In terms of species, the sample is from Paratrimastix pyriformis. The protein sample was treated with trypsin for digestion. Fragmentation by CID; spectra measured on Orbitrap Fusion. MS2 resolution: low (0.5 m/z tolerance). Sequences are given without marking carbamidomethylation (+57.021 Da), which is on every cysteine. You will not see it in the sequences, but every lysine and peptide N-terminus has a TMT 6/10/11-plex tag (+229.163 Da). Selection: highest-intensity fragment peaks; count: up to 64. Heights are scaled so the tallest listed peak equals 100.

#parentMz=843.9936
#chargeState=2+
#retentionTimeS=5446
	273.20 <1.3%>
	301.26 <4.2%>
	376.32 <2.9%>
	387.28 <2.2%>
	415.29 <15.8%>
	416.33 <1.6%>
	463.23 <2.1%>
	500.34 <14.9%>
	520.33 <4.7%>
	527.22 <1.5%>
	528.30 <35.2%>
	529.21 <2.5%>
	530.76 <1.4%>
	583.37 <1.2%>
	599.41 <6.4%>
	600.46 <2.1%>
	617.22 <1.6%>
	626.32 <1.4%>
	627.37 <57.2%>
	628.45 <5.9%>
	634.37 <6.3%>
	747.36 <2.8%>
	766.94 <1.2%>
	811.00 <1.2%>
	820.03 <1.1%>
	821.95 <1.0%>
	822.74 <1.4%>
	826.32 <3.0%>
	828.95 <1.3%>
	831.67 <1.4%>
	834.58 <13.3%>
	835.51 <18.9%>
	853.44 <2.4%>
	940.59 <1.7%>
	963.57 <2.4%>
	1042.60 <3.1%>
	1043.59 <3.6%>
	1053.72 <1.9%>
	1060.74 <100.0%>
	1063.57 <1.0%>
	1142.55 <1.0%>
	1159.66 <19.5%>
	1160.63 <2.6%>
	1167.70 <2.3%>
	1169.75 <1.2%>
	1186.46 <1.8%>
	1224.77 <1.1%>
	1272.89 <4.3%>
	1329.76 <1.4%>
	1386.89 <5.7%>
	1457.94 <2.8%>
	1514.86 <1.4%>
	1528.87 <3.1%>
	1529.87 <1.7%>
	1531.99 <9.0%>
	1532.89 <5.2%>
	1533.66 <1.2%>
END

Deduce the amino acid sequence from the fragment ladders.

With m/z 843.9936 and charge 2+, the precursor has a neutral mass of 1685.973 Da.

Stepping through the y ions from the C-terminus, beginning from water plus a proton (19.018):
y1 376.32: +357.30 = K(+229.16)
y2 463.23: +86.91 = S
y3 520.33: +57.10 = G
y4 634.37: +114.04 = N
y5 747.36: +112.99 = L/I
y6 834.58: +87.22 = S
y7 963.57: +128.99 = E
y8 1060.74: +97.17 = P
y9 1159.66: +98.92 = V
y10 1272.89: +113.23 = L/I
y11 1386.89: +114.00 = N
How far from the last y ion to MH+? 300.09 = A with the terminal +229.16

From the N-terminus, the b series, with one proton (1.007) as its origin:
b1 301.26: +300.25 = A with the terminal +229.16
b2 415.29: +114.03 = N
b3 528.30: +113.01 = L/I
b4 627.37: +99.07 = V
b6 853.44: +226.07 = maybe E + P, or L/I + L/I; order not shown
b7 940.59: +87.15 = S
b9 1167.70: +227.11 = maybe A + R, or L/I + N, or Q + V; order not shown
From the end of the b ladder to the whole peptide (MH+, less water): 501.27 = a gap, left open

The spectrum matches ANIVPESLNGSK, whose calculated mass is 1685.972 Da. The mass differences alone cannot distinguish L from I.

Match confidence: almost certain, 99%
Peaks accounted for: 1060.74 -> y8; 627.37 -> b4; 528.30 -> b3; 1159.66 -> y9; 415.29 -> b2; 500.34 -> a3; 834.58 -> y6; 599.41 -> a4; 634.37 -> y4; 628.45 -> b4 M+1; 1386.89 -> y11; 520.33 -> y3; 1272.89 -> y10; 301.26 -> b1; 1043.59 -> y8-NH3; 1042.60 -> y8-H2O; 376.32 -> y1; 747.36 -> y5; 1160.63 -> y9 M+1; 529.21 -> b3 M+1; 963.57 -> y7; 853.44 -> b6; 1167.70 -> b9; 387.28 -> a2; 463.23 -> y2; 940.59 -> b7; 416.33 -> b2 M+1